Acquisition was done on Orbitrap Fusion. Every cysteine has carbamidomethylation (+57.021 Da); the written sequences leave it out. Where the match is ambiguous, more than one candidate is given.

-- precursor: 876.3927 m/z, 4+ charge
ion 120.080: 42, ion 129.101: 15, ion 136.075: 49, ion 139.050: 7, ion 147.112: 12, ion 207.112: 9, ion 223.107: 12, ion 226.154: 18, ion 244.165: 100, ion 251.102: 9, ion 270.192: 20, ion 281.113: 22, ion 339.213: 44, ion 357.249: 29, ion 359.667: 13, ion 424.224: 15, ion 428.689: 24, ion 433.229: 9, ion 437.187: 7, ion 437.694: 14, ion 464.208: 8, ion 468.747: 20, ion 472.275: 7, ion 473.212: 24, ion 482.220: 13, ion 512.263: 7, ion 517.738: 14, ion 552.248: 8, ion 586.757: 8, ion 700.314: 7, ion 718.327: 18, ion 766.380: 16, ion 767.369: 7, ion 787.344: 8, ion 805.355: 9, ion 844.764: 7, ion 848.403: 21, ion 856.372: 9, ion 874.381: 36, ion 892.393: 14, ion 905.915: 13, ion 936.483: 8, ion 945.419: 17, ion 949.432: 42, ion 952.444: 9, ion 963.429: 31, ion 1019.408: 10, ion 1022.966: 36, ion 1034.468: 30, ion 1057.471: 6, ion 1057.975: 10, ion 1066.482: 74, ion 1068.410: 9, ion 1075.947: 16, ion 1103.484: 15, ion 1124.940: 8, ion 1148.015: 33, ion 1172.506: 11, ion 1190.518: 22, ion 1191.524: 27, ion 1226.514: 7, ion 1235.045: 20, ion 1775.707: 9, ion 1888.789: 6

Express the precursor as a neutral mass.
3501.542 Da [(m/z − 1.00728) × 4].

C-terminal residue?
Residue: lysine (K).

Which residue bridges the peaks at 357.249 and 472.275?
The separation is 115.026, consistent with aspartate (D) at residue mass 115.027.

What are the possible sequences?
1. RLS[Phospho]PPSSSAASSYSFSDLNSTRGDADMYDLPK, probability 99%

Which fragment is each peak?
* 147.112 = y1
* 244.165 = y2
* 357.249 = y3
* 472.275 = y4
* 766.380 = y6
* 952.444 = y8
* 848.403 = y15^2
* 905.915 = y16^2
* 949.432 = y17^2
* 1022.966 = y18^2
* 1066.482 = y19^2
* 1148.015 = y20^2
* 1191.524 = y21^2
* 1235.045 = y22^2
* 270.192 = b2
* 437.187 = b3
* 718.327 = b6
* 359.667 = b6^2
* 805.355 = b7
* 892.393 = b8
* 963.429 = b9
* 482.220 = b9^2
* 1034.468 = b10
* 517.738 = b10^2
* 129.101 = y1-H2O
* 226.154 = y2-H2O
* 1057.471 = y19-H2O^2
* 1057.975 = y19-NH3^2
* 339.213 = b3-H3PO4
* 700.314 = b6-H2O
* 787.344 = b7-H2O
* 874.381 = b8-H2O
* 437.694 = b8-H2O^2
* 945.419 = b9-H2O
* 433.229 = b9-H3PO4^2
* 473.212 = b9-H2O^2
* 936.483 = b10-H3PO4
* 468.747 = b10-H3PO4^2
* 1103.484 = b11-H2O
* 512.263 = b11-H3PO4^2
* 552.248 = b11-H2O^2
* 1190.518 = b12-H2O
* 223.107 = int SY-CO
* 251.102 = int SY
* 120.080 = imm F
* 136.075 = imm Y

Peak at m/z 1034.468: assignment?
You are looking at b10 at m/z 1034.468, which corresponds to the first 10 residues (RLSPPSSSAA), charge 1+.

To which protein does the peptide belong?
Emerin (EMD, P50402), residues 47 to 78.